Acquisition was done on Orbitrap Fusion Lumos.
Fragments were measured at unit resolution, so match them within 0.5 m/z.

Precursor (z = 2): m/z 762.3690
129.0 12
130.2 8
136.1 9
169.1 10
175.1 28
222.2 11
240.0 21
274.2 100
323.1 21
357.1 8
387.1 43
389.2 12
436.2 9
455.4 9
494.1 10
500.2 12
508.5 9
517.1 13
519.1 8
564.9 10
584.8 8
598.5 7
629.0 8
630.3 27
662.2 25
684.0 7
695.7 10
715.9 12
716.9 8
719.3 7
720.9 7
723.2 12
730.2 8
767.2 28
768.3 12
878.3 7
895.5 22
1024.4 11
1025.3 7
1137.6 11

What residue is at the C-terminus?
R, that is, arginine.

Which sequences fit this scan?
- [Ammonia-loss]-QQM[Oxidation]LEQHLQDVR, 99%

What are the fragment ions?
y1 (175.1); y2 (274.2); y3 (389.2); y4 (517.1); y5 (630.3); y6 (767.2); y7 (895.5); y8 (1024.4); y9 (1137.6); b2 (240.0); b3 (387.1); b4 (500.2); y7-NH3 (878.3); b2-H2O (222.2); y6 iso1 (768.3); y8 iso1 (1025.3)

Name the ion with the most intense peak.
The peak at m/z 274.2 is assigned to y2, which represents the last 2 residues (VR), charge 1+.